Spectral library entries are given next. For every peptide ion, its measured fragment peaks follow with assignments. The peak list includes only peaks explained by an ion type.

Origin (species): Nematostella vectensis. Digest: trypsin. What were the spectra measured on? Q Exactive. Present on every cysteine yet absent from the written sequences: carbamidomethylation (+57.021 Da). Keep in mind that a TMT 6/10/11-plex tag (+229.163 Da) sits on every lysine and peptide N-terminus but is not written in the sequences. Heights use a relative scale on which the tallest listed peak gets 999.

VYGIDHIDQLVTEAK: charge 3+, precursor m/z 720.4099
101.071 44 imm Q
102.055 26 imm E
110.071 999 imm H
136.075 32 imm Y
223.155 25 int HI-CO
225.098 55 int DH-CO
229.118 27 int ID
230.169 278 whole tag
244.092 67 int DQ
251.149 24 int HI
253.092 27 int DH
301.243 47 a1
329.238 104 b1
357.176 59 int IDQ
366.176 46 int IDH
376.275 227 y1
447.312 332 y2
481.203 25 int DHID
492.300 44 b2
549.321 87 b3
558.344 31 y3-H2O
576.353 183 y3
634.411 28 a4
659.389 24 y4-H2O
662.405 84 b4
677.400 605 y4
758.456 22 y5-H2O
776.470 332 y5
777.427 696 b5
886.496 219 a6
889.552 105 y6
896.480 57 b6-H2O
914.490 797 b6
999.579 52 a7
999.598 16 y7-H2O
1017.612 53 y7
1027.574 149 b7
1124.590 36 b8-H2O
1132.638 103 y8
1142.601 662 b8
1242.664 97 a9
1252.647 32 b9-H2O
1270.659 436 b9
1365.730 24 b10-H2O
1383.743 99 b10
Probability correct: 99%

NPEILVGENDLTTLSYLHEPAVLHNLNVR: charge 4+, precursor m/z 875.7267
102.054 68 imm E
110.071 360 imm H
136.074 50 imm Y
157.097 36 int VG
159.076 46 int GE-CO
175.118 122 y1
187.071 133 int GE
187.144 37 int LT-CO
215.138 37 int LT
230.076 94 int ND
230.169 131 whole tag
239.113 51 int HE-CO
249.097 42 int HE-H2O
251.149 67 int LH
267.108 130 int HE
301.113 47 int GEN
343.160 39 int NDL
344.212 283 b1
380.191 62 int LHE
388.229 35 y3
416.140 174 int GEND
501.245 49 int SYLH
501.312 54 y4
542.312 68 a3
570.307 624 b3
615.357 122 y5
655.396 80 a4
683.390 999 b4
752.414 194 y6
768.479 46 a5
796.474 879 b5
865.497 154 y7
895.541 399 b6
952.562 109 b7
1081.604 61 b8
1115.633 38 y10-NH3
1132.654 758 y10
1243.693 38 y11-H2O
1261.697 199 y11
1310.675 113 b10
1398.757 223 y12
1511.839 88 y13
1674.902 45 y14
1761.933 85 y15
2077.110 68 y18
Probability correct: 99%

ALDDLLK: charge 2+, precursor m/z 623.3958
230.169 999 whole tag
301.205 84 b1
376.275 522 y1
386.295 62 a2
414.290 131 b2
489.359 170 y2
529.317 243 b3
602.442 415 y3
614.386 82 precursor-H2O++
644.343 556 b4
717.469 220 y4
757.427 198 b5
832.495 133 y5
842.518 83 a6
870.509 207 b6
Probability correct: 99%